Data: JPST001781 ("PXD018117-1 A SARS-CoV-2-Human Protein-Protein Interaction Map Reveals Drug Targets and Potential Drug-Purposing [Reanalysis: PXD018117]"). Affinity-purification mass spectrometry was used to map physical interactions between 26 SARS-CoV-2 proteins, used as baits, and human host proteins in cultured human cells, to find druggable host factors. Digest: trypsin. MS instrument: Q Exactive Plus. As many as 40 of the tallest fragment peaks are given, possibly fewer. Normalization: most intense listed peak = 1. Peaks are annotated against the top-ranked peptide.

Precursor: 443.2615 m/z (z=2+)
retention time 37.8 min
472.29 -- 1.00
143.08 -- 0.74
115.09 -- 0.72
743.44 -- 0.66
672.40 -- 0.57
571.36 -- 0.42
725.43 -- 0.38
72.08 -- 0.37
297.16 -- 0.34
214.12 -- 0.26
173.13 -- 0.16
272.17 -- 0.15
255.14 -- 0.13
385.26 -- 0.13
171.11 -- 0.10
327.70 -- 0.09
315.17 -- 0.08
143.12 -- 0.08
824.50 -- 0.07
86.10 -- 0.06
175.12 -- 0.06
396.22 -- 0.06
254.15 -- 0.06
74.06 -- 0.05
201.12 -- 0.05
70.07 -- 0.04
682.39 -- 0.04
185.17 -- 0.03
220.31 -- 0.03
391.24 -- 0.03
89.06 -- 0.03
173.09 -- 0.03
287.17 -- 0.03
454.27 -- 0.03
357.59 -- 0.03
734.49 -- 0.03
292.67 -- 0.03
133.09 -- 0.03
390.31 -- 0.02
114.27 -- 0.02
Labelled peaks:
- y1+, 175.12
- y2+, 272.17
- y4+, 472.29
- y6+, 672.40
- y7+, 743.44
- b2+, 143.08
- b3+, 214.12
- y2-NH3+, 255.14
- y6-H2O++, 327.70
- y7-H2O+, 725.43
- b5-H2O+, 396.22
- a2+, 115.09
- internal-LS-CO, 173.13
- internal-LS, 201.12
- immonium P, 70.07
- immonium V, 72.08
- immonium T, 74.06
- immonium L/I, 86.10
Rank 1: AAALSTVPR
Assignment confidence: probable
PTMs: none; Formula: C38H68N12O12; Error: +0.5 ppm; Matched intensity: 77%